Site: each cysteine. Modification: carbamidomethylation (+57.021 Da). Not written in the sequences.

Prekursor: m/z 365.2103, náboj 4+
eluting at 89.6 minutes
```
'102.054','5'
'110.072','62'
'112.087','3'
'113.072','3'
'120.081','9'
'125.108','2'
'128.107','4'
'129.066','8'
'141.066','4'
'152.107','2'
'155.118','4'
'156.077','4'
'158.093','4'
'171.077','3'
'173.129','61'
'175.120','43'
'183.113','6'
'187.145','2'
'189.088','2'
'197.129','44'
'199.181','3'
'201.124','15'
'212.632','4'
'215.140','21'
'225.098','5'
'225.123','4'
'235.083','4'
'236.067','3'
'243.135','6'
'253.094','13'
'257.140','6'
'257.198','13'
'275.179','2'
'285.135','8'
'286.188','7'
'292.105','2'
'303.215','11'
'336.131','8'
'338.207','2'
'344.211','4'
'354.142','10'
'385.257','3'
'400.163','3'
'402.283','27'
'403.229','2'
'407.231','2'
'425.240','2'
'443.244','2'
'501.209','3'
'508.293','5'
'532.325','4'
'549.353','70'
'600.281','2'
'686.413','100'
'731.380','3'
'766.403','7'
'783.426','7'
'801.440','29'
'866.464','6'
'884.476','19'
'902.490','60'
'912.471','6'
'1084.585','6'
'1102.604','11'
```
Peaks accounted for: a1 at 102.054, imm(H) at 110.072, imm(R-NH3) at 112.087, imm(F) at 120.081, y1-NH3 at 158.093, internal-LS-CO at 173.129, y1 at 175.120, internal-LS-H2O at 183.113, internal-LS at 201.124, a2 at 215.140, internal-DH-CO at 225.098, b2-H2O at 225.123, b2 at 243.135, internal-DH at 253.094, internal-HF-CO at 257.140, y4^2 at 275.179, internal-HF at 285.135, y2-NH3 at 286.188, y2 at 303.215, internal-TDH-H2O at 336.131, b3-H2O at 338.207, internal-TDH at 354.142, y3-NH3 at 385.257, internal-DHF at 400.163, y3 at 402.283, b4-H2O at 425.240, internal-TDHF at 501.209, y8^2 at 508.293, y4-NH3 at 532.325, y4 at 549.353, y5 at 686.413, y6-H2O at 783.426, y6 at 801.440, y7-H2O at 884.476, y7 at 902.490, y9-H2O at 1084.585, y9 at 1102.604
Peptide call: ELLSLTDHFVKR - confident, 99%
Mods: none | Share of listed intensity explained: 82% | Cleavages seen: 10 of 11 | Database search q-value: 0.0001 | Protein match: Pyruvate:ferredoxin (Flavodoxin) oxidoreductase (HMPREF9195_00206, A0AA87NRN2) | Location: 959-970 | Measured neutral mass: 1456.812 Da | Stretches of unproven order: E1-L2

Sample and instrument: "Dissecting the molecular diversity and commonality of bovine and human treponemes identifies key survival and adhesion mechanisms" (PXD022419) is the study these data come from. Conditions of this sample: organism: Treponema sp. T19; material: cell pellet. For digestion, trypsin was used. Analysis was carried out on Q Exactive.